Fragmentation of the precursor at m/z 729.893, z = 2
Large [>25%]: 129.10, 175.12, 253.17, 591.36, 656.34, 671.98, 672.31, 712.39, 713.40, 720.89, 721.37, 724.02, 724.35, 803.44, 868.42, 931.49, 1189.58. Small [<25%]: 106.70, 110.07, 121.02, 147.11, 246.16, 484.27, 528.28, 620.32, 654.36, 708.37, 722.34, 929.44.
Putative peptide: IREEQPDVIGFR
Estimated confidence: 90%
Calculated mass: 1457.7627 Da
Share of listed intensity explained: 49%
From protein: B12-binding domain protein (DEACI_1029, A0A8S0XAT8)
Position in protein: 62-73
Organism: Acididesulfobacillus acetoxydans
Neutral mass: 1457.771 Da
Stretches of unproven order: I1-R2, P6-D7, V8-F11
Peak labels: 175.12 (y(1)); 591.36 (y(5)); 803.44 (y(7)); 1189.58 (y(10)); 528.28 (b(4)); 656.34 (b(5)); 868.42 (b(7)); 253.17 (b(2)-NH3); 720.89 (precursor-H2O 2+); 721.37 (precursor-NH3 2+)

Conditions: Taxon: Acididesulfobacillus acetoxydans. Sample details: strain: DSM 29876; material: cells; medium: anoxic basal medium with glycerol and yeast extract; time: mid-exponential phase; treatment: nitrate as electron acceptor (20 mM nitrate). Proteins were cut into peptides with trypsin. Recorded with HCD fragmentation (instrument: Orbitrap Exploris 480).